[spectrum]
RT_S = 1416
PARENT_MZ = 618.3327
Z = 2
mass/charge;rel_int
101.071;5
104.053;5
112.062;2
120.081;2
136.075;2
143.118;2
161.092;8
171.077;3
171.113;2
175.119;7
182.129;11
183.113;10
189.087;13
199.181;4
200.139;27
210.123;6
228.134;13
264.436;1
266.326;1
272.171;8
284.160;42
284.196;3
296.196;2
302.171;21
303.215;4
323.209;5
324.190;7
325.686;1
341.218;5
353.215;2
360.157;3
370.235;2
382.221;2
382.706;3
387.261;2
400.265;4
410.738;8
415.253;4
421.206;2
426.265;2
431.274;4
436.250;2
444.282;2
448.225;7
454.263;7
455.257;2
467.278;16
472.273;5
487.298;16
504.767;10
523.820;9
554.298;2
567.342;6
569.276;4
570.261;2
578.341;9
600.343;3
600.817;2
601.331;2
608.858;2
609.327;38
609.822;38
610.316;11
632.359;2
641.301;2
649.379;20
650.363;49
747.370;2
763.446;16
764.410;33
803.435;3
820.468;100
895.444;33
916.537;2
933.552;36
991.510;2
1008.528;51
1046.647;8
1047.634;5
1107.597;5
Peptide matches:
  QVLMDAFQKR (very high, 99%)
Mods: none; Chemical formula: C54H90N16O15S; Error: +1.3 ppm; Cleavages seen: 9 of 9; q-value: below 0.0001; Species: Akkermansia muciniphila; Order not fixed by the main ion series: none
Ion assignments: 175.119: y1 +R, 303.215: y2 +K, 431.274: y3 +Q, 578.341: y4 +F, 649.379: y5 +A, 764.410: y6 +D, 382.706: y6(2+), 895.444: y7 +M, 448.225: y7(2+), 1008.528: y8 +L, 504.767: y8(2+), 1107.597: y9 +V, 554.298: y9(2+), 228.134: b2 +QV, 341.218: b3 +L, 632.359: y5-NH3, 747.370: y6-NH3, 991.510: y8-NH3, 210.123: b2-H2O, 323.209: b3-H2O, 324.190: b3-NH3, 569.276: b5-H2O, 570.261: b5-NH3, 641.301: b6-NH3, 101.071: a1, 200.139: a2, 609.327: precursor-H2O(2+), 609.822: precursor-NH3(2+), 360.157: int(LMD), 104.053: immonium M, 120.081: immonium F
Likely interfering peptide: TSLLGIYSKPR, 2+, precursor 617.86. Ions: 189.087: b2, 272.171: y2, 302.171: b3, 400.265: y3, 415.253: b4, 472.273: b5, 487.298: y4, 650.363: y5, 763.446: y6, 820.468: y7, 933.552: y8

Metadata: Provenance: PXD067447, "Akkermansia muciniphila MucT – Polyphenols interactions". The sample was prepared from Akkermansia muciniphila ATCC BAA-835. Experimental condition: strain: MucT (ATCC BAA-835); material: cells; medium: basal medium; treatment: vehicle control; time: 21 h. The peptides result from digestion with trypsin. Measured on Orbitrap Exploris 480 (HCD).